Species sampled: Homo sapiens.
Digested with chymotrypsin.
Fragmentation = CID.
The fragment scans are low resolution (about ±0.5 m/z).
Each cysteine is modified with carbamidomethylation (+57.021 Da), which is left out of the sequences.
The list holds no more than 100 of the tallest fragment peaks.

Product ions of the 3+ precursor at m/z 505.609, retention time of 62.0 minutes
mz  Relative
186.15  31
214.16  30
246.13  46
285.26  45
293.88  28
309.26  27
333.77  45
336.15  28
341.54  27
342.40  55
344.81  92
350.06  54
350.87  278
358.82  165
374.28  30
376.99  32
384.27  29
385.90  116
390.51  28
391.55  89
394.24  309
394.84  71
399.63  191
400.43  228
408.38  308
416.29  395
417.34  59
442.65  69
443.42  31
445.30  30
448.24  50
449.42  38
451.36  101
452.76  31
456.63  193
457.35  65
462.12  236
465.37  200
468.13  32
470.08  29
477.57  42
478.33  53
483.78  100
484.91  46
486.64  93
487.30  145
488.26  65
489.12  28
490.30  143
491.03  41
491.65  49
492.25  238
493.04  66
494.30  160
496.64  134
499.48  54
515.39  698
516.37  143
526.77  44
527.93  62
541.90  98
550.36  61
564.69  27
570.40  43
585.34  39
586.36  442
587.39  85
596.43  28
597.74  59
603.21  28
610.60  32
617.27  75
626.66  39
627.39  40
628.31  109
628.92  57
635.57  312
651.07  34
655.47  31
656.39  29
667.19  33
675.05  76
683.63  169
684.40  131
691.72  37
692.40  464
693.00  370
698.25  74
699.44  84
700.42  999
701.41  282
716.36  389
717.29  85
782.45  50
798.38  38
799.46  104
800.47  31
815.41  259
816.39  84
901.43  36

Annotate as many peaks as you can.
416.29 -> y3, 515.39 -> y4, 586.36 -> y5, 700.42 -> y6, 350.87 -> y6 2+, 799.46 -> y7, 400.43 -> y7 2+, 635.57 -> y11 2+, 246.13 -> b2, 374.28 -> b3, 617.27 -> b5, 716.36 -> b6, 358.82 -> b6 2+, 815.41 -> b7, 408.38 -> b7 2+, 465.37 -> b8 2+, 628.31 -> b11 2+, 462.12 -> y12 3+ or b12 3+, 692.40 -> y12 2+ or b12 2+, 417.34 -> y3 13C, 516.37 -> y4 13C, 587.39 -> y5 13C, 701.41 -> y6 13C, 717.29 -> b6 13C, 800.47 -> y7 13C, 816.39 -> b7 13C

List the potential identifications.
  MNKQDVVNAVRQL, confident, 99%

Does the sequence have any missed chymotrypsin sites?
It has none.

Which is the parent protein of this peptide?
Collagen alpha-3(VI) chain (COL6A3, P12111), residues 1086 to 1098.

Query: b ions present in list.
b2, b3, b5, b6, b7, b8 and b11.